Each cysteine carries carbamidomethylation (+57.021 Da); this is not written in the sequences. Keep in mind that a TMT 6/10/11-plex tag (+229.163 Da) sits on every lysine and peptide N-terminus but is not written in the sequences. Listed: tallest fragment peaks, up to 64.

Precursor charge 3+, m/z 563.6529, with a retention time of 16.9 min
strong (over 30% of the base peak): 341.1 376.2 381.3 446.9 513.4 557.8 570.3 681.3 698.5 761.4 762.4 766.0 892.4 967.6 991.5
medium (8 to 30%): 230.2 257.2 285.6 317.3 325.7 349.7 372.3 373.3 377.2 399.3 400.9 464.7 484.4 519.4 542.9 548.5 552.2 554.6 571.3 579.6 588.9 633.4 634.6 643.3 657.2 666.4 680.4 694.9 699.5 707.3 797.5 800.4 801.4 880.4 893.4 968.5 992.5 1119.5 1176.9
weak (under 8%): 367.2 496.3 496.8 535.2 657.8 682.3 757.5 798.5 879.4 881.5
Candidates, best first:
  AAFNQMVQGHK (prob. 99%)
PTMs: only the fixed ones; Share of listed intensity explained: 67%; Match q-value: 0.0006; Measured neutral mass: 1687.937 Da
Assigned peaks:
y2++	257.2
b4++	317.3
y4++	349.7
b2	372.3
y1	376.2
y1 13C	377.2
b5++	381.3
y5++	399.3
b6++	446.9
y6++	464.7
y2	513.4
b3	519.4
prec-H2O+++	557.8
y3	570.3
y3 13C	571.3
b9++	588.9
b4	633.4
b10++	657.8
y4-H2O	680.4
y4-NH3	681.3
y4-NH3 13C	682.3
y10++	694.9
y4	698.5
y4 13C	699.5
b5	761.4
b5 13C	762.4
y5	797.5
y5 13C	798.5
b6	892.4
b6 13C	893.4
b7	991.5
b7 13C	992.5
b8	1119.5

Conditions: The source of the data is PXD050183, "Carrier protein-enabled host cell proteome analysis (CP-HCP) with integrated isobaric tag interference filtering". Sample from Escherichia coli. Sample conditions: strain: DH5-alpha; material: cell lysate digest; medium: LB broth. Digest: trypsin. Spectra were acquired by CID fragmentation; the instrument was Orbitrap Fusion. Fragment m/z values are accurate only to about 0.5.